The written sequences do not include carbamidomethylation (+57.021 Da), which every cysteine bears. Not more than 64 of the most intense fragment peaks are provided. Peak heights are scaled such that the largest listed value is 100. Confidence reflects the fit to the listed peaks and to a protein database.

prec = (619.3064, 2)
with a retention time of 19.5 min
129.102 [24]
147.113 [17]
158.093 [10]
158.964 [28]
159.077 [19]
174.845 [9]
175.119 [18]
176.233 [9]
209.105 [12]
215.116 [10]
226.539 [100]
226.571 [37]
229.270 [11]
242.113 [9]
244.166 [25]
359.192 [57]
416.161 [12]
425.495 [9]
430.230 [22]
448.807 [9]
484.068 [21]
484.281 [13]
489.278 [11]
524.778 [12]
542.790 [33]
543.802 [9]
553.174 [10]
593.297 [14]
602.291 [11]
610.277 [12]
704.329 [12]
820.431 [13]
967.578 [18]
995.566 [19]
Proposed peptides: {"ASTGTVQYAPDK": "near certain"}
Modifications: none
Calculated monoisotopic mass: 1236.5986 Da
Mass error: -0.3 ppm
Explained intensity: 29%
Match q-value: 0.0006
Protein match: Clathrin adaptor mu subunit (FOMPIDRAFT_146632, S8EU79)
Residues: 327-338
Residues whose order the peaks leave open: A1-S2, T3-T5, V6-Q7, P10-D11
Matched peaks:
129.102 [24] (y1-H2O)
147.113 [17] (y1)
158.093 [10] (?)
158.964 [28] (?)
159.077 [19] (b2)
174.845 [9] (?)
175.119 [18] (?)
176.233 [9] (?)
209.105 [12] (?)
215.116 [10] (?)
226.539 [100] (?)
226.571 [37] (?)
229.270 [11] (?)
242.113 [9] (b3-H2O)
244.166 [25] (?)
359.192 [57] (y3)
416.161 [12] (?)
425.495 [9] (?)
430.230 [22] (y4)
448.807 [9] (?)
484.068 [21] (?)
484.281 [13] (?)
489.278 [11] (?)
524.778 [12] (?)
542.790 [33] (?)
543.802 [9] (?)
553.174 [10] (?)
593.297 [14] (y5)
602.291 [11] (?)
610.277 [12] (?)
704.329 [12] (y6-NH3)
820.431 [13] (y7)
967.578 [18] (?)
995.566 [19] (?)

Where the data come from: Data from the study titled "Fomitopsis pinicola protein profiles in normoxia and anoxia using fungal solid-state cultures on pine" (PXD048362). The sample material stems from Fomitopsis pinicola. Digestion: trypsin. Measured on Orbitrap Exploris 480.